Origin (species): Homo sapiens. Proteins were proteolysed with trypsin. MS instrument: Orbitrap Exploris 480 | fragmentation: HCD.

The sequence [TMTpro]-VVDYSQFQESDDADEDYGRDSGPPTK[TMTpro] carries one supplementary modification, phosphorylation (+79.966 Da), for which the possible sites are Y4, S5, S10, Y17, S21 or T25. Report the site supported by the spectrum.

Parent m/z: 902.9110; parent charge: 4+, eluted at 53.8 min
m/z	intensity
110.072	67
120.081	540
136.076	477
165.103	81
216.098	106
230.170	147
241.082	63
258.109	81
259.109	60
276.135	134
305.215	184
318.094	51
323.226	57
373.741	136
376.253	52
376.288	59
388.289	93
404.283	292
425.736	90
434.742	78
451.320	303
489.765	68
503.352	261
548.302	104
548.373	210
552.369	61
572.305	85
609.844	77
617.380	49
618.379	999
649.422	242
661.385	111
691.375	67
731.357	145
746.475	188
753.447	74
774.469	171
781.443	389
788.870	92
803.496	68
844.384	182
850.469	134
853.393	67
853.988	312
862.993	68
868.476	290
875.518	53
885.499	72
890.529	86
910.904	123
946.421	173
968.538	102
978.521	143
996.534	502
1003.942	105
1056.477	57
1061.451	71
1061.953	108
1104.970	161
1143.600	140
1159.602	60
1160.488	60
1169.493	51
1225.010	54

Modification at Y17 explains y9^2 at 609.844 and y6 at 890.529; modification at S21 does not. The ion evidence from y10^2 at 731.357, y13^2 at 910.904 and y14^2 at 946.421 matches a modified Y17 and not a modification on S10. Checked against y4^2 at 373.741, y3 at 649.422 and y4 at 746.475: Y17 fits, no fit for T25. The answer is Y17, corresponding to [TMTpro]-VVDYSQFQESDDADEDY[Phospho]GRDSGPPTK[TMTpro].

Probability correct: 99%
What each peak is: 451.320 = y1, 552.369 = y2, 649.422 = y3, 746.475 = y4, 373.741 = y4^2, 803.496 = y5, 890.529 = y6, 609.844 = y9^2, 731.357 = y10^2, 788.870 = y11^2, 853.393 = y12^2, 910.904 = y13^2, 946.421 = y14^2, 1003.942 = y15^2, 1061.451 = y16^2, 1104.970 = y17^2, 1169.493 = y18^2, 404.283 = b1, 503.352 = b2, 618.379 = b3, 781.443 = b4, 868.476 = b5, 996.534 = b6, 1143.600 = b7, 844.384 = y12-H2O^2, 1160.488 = y18-H2O^2, 1225.010 = y19-NH3^2, 850.469 = b5-H2O, 978.521 = b6-H2O, 376.288 = a1, 753.447 = a4, 968.538 = a6, 216.098 = internal SQ, 258.109 = internal QE, 276.135 = internal QF, 318.094 = internal SDD, 120.081 = immonium F, 136.076 = immonium Y, 305.215 = whole tag, 1061.953 = y16^2 13C